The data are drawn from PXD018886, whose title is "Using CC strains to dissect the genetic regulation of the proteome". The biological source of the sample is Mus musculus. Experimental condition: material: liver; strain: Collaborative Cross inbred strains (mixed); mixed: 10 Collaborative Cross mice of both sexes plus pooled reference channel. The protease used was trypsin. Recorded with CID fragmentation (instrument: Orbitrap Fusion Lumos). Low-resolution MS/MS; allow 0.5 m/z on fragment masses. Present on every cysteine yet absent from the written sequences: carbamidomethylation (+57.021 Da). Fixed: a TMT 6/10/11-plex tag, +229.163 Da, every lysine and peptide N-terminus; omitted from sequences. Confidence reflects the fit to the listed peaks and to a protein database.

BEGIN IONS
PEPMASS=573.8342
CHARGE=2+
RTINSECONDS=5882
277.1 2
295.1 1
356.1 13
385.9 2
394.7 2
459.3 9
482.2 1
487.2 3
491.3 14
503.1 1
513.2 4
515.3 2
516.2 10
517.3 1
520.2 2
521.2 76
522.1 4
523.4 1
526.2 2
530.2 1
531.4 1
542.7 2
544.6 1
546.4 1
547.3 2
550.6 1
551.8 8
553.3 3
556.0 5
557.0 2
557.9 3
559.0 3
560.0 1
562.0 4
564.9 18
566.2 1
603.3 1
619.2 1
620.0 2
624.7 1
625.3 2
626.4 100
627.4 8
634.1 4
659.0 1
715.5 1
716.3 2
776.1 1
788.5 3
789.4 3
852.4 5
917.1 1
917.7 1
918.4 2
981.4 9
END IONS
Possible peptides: {"LGLIPEEF": "very likely, 95%"}
Modifications: only the fixed ones
Calculated monoisotopic mass: 1145.6535 Da
Matched intensity: 65%
Measured neutral mass: 1145.654 Da
Specificity: one end was not made by the enzyme
Order not shown by the fragments: L1-L3, P5-E6
Fragment matches:
m/z 277.1: y2-H2O
m/z 513.2: b3
m/z 521.2: y4
m/z 522.1: y4 iso1
m/z 564.9: parent-H2O²⁺
m/z 626.4: b4
m/z 627.4: b4 iso1
m/z 634.1: y5
m/z 852.4: b6
m/z 981.4: b7